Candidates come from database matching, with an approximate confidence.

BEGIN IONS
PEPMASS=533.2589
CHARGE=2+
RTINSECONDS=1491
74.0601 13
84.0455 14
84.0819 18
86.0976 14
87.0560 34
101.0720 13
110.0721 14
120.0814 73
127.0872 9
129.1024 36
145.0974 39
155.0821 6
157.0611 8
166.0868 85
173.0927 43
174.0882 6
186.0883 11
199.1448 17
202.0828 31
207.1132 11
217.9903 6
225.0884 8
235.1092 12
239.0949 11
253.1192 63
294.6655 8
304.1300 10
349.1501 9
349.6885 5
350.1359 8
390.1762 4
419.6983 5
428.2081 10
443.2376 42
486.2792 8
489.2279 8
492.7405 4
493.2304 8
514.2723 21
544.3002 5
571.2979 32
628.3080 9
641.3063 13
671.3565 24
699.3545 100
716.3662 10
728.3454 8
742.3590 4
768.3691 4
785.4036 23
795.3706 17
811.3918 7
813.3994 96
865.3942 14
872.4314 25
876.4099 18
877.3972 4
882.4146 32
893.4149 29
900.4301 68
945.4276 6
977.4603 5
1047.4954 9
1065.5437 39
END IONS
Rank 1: ATNRAGQNSF
Confidence in the match: 99%
Modified residues: none
Molecular formula: C43H68N16O16
Calculated mass: 1064.4999 Da
Precursor error: +3.1 ppm
Intensity explained: 70%
Protein's organism: Homo sapiens
Measured neutral mass: 1064.503 Da
Stretches of unproven order: A1-T2, N3-R4
Matched peaks: y1 (166.0868), y2 (253.1192), b2 (173.0927), b4 (443.2376), b5 (514.2723), b6 (571.2979), b7 (699.3545), b8 (813.3994), b9 (900.4301), y2-H2O (235.1092), y3-H2O (349.1501), y3-NH3 (350.1359), y9-NH3(2+) (489.2279), b2-H2O (155.0821), b9-H2O (882.4146), a2 (145.0974), a5 (486.2792), a7 (671.3565), a8 (785.4036), a9 (872.4314), int NS-CO (174.0882), int GQ (186.0883), int NS (202.0828), imm(T) (74.0601), imm(Q-NH3) (84.0455), imm(N) (87.0560), imm(Q) (101.0720), imm(F) (120.0814)

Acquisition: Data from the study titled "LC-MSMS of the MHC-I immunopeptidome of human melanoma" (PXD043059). Sample from Homo sapiens. Protease: none. Spectrometer: orbitrap.